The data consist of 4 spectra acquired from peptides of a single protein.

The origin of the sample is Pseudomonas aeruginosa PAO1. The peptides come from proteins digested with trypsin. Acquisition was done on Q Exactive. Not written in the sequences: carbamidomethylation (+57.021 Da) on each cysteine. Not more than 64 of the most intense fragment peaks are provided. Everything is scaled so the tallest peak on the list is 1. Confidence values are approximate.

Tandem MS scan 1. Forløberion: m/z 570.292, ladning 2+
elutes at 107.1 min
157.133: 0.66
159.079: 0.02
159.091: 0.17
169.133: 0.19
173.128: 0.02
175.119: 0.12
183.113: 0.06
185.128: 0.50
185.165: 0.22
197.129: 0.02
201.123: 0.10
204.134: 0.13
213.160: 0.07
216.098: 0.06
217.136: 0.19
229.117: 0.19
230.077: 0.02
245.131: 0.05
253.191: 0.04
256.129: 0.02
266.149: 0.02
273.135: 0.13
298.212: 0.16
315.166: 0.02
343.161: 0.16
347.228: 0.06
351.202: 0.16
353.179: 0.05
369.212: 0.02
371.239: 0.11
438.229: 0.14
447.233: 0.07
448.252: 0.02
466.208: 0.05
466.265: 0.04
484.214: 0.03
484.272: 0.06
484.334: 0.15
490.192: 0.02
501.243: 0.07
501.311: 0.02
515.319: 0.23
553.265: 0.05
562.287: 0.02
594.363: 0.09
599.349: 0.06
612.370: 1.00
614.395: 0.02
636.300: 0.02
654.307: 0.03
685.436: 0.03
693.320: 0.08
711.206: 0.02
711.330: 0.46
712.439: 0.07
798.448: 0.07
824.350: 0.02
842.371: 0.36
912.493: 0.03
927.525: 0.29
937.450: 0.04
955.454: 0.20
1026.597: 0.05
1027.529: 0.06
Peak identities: 204.134 [y2] | 351.202 [y3] | 438.229 [y4] | 553.265 [y5] | 654.307 [y6] | 711.330 [y7] | 842.371 [y8] | 955.454 [y9] | 185.128 [b2] | 298.212 [b3] | 636.300 [y6-H2O] | 693.320 [y7-H2O] | 937.450 [y9-H2O] | 157.133 [a2]
Best candidate: AILMGTDSFGK 0.99
Apparently also in the isolation window: LDNWPPASLK (2+, m/z 570.81): 229.117 [b2] | 343.161 [b3] | 347.228 [y3] | 515.319 [y5] | 612.370 [y6] | 798.448 [y7] | 912.493 [y8]

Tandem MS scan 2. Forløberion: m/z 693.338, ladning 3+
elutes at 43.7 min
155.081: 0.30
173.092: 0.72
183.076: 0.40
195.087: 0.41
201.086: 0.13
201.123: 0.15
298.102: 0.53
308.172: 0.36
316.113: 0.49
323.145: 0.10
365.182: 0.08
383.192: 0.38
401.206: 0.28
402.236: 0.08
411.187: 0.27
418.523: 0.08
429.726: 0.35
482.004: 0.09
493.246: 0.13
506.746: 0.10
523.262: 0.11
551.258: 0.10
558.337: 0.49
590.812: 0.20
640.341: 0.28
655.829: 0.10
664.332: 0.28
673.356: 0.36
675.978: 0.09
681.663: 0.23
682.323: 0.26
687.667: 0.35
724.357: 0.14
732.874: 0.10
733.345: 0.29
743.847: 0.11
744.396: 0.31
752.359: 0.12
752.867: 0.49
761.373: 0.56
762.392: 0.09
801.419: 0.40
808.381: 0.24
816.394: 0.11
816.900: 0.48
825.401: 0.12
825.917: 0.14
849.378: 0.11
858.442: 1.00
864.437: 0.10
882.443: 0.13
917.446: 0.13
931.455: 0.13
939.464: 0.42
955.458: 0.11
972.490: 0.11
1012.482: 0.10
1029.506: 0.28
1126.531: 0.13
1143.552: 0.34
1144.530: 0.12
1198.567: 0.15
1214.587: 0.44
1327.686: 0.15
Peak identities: 402.236 [y4] | 558.337 [y5] | 673.356 [y6] | 744.396 [y7] | 801.419 [y8] | 858.442 [y9] | 429.726 [y9++] | 972.490 [y10] | 1029.506 [y11] | 1143.552 [y12] | 1214.587 [y13] | 1327.686 [y14] | 664.332 [y14++] | 732.874 [y15++] | 761.373 [y16++] | 825.401 [y17++] | 939.464 [y19++] | 201.086 [b2] | 316.113 [b3] | 864.437 [b8] | 955.458 [y10-NH3] | 1012.482 [y11-NH3] | 506.746 [y11-NH3++] | 1126.531 [y12-NH3] | 655.829 [y14-NH3++] | 724.357 [y15-NH3++] | 752.359 [y16-H2O++] | 752.867 [y16-NH3++] | 816.394 [y17-H2O++] | 816.900 [y17-NH3++] | 183.076 [b2-H2O] | 298.102 [b3-H2O] | 411.187 [b4-H2O] | 917.446 [b9-H2O] | 173.092 [a2] | 687.667 [p-NH3+++] | 195.087 [int(GH)] | 308.172 [int(GHL)] | 323.145 [int(QGH)]
Best candidate: EADLQGHLANGNGGADRPTGK 0.99

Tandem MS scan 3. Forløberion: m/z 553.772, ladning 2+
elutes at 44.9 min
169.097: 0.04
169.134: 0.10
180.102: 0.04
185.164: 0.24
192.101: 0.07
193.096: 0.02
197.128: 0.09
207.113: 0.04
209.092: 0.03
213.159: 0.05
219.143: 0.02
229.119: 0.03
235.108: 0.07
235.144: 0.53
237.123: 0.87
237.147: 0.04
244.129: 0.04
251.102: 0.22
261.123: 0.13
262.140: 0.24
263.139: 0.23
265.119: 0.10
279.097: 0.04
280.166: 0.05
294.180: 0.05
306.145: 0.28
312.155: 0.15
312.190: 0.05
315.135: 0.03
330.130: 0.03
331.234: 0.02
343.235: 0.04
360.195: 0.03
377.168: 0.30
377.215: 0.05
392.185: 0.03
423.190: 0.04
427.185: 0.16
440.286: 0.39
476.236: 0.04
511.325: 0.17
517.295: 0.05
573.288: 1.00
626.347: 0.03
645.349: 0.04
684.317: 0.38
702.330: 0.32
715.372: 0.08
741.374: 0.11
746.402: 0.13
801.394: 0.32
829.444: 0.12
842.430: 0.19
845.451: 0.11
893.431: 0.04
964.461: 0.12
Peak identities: 262.140 [y2] | 377.168 [y3] | 476.236 [y4] | 573.288 [y5] | 702.330 [y6] | 801.394 [y7] | 964.461 [y8] | 306.145 [b3] | 244.129 [y2-H2O] | 684.317 [y6-H2O] | 312.155 [int(PVD)] | 330.130 [int(VDD)] | 427.185 [int(PVDD)]
Best candidate: AAYVEPVDDK 0.99
Apparently also in the isolation window: TYTDDAPPVK (2+, m/z 553.77): 265.119 [b2] | 343.235 [y3] | 440.286 [y4] | 511.325 [y5] | 626.347 [y6] | 741.374 [y7] | 842.430 [y8]

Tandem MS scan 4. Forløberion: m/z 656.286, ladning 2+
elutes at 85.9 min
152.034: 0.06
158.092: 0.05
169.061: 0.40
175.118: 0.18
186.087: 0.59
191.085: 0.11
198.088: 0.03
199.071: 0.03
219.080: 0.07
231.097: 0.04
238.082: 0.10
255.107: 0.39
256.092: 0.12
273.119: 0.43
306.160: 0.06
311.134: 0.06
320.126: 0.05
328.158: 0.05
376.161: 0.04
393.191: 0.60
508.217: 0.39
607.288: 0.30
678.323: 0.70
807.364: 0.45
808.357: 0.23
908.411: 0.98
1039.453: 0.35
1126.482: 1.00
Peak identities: 175.118 [y1] | 306.160 [y2] | 393.191 [y3] | 508.217 [y4] | 607.288 [y5] | 678.323 [y6] | 807.364 [y7] | 908.411 [y8] | 1039.453 [y9] | 1126.482 [y10] | 186.087 [b2] | 273.119 [b3] | 376.161 [y3-NH3] | 169.061 [b2-NH3] | 255.107 [b3-H2O] | 256.092 [b3-NH3] | 158.092 [a2] | 191.085 [int(SM-CO)] | 219.080 [int(SM)] | 231.097 [int(TE)] | 320.126 [int(SMT)]
Best candidate: GQSMTEAVDSMR 0.99

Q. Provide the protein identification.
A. Probable carboxyl-terminal protease (PA5134, Q9HU50).

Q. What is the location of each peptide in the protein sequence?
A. AAYVEPVDDK (58-67), GQSMTEAVDSMR (150-161), AILMGTDSFGK (317-327), EADLQGHLANGNGGADRPTGK (385-405).

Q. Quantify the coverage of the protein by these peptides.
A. Covered: 54 of 436 residues = 12%.